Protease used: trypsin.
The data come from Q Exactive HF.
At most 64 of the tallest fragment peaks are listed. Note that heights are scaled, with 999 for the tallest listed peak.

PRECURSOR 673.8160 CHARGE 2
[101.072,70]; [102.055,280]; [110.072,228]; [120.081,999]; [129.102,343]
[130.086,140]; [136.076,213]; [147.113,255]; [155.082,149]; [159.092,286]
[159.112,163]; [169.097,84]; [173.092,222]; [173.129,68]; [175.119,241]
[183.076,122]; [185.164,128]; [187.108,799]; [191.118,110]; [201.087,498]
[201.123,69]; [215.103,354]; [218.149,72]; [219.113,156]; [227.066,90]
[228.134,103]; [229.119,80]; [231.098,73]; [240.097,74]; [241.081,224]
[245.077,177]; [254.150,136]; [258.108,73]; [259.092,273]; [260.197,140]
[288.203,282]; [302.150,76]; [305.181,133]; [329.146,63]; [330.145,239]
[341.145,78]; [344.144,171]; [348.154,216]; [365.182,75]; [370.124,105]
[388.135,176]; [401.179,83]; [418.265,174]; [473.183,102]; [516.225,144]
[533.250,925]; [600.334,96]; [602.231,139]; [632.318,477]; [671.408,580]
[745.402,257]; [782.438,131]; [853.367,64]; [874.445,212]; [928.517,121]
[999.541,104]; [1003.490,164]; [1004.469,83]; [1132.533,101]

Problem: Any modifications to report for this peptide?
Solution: Yes, namely carbamidomethylation on C10.

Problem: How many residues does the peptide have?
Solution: 11 residues long.

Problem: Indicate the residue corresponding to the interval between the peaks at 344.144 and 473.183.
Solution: Gap of 129.039 observed, consistent with residue mass 129.043 for glutamate (E).

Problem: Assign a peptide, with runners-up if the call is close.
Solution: DVEEEIVPTC(cam)R [high]

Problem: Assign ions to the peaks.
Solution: 175.119 y1, 533.250 y4, 632.318 y5, 745.402 y6, 874.445 y7, 1003.490 y8, 1132.533 y9, 215.103 b2, 344.144 b3, 473.183 b4, 602.231 b5, 516.225 y4-NH3, 187.108 a2, 370.124 internal EEE-H2O, 388.135 internal EEE, 102.055 Imm-E
Probable second peptide in the scan: EAFAEQPGVLSAK [z=2] - 147.113 y1, 201.087 b2, 218.149 y2, 305.181 y3, 348.154 b3, 418.265 y4, 671.408 y7, 999.541 y10